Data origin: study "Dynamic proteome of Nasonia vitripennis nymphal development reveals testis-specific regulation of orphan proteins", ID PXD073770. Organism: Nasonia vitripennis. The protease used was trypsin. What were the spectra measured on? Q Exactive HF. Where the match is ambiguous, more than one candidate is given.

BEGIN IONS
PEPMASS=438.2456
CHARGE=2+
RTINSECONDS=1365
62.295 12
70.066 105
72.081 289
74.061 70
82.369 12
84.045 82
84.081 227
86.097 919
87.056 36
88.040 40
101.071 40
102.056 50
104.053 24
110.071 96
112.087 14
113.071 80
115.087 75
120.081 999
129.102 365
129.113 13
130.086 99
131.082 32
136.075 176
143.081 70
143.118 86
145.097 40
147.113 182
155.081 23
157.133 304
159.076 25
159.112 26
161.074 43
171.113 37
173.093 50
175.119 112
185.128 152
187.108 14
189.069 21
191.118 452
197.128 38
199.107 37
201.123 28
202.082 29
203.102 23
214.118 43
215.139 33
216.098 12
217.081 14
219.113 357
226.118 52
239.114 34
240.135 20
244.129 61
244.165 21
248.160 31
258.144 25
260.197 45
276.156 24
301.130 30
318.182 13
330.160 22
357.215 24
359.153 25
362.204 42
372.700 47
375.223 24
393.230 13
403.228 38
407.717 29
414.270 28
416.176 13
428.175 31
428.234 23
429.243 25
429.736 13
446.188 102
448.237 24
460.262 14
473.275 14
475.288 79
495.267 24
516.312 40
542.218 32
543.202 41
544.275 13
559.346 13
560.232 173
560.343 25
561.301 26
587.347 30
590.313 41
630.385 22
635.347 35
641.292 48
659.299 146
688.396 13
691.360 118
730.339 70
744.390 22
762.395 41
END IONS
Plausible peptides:
- LATDLNTK (prob. 99%)
Mods: none
Formula: C37H66N10O14
Calculated mass: 874.4760 Da
Intensity explained: 35%
Bond coverage: 7 of 7
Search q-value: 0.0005
Protein match: Succinate--CoA ligase [ADP-forming] subunit beta, mitochondrial (A0A7M7J8D2)
Protein positions: 535-542
Interpreted peaks: 147.11 y1 | 248.16 y2 | 362.20 y3 | 475.29 y4 | 590.31 y5 | 691.36 y6 | 762.40 y7 | 185.13 b2 | 129.10 y1-H2O | 130.09 y1-NH3 | 744.39 y7-H2O | 372.70 y7-H2O++ | 157.13 a2 | 429.24 p-H2O++ | 429.74 p-NH3++ | 74.06 immonium T | 84.08 immonium K-NH3 | 86.10 immonium L/I | 87.06 immonium N | 88.04 immonium D
Probably mixed in: GMTALGAQK, 2+, precursor 438.73. Ions: 189.07 b2 | 403.23 y4 | 516.31 y5 | 587.35 y6 | 688.40 y7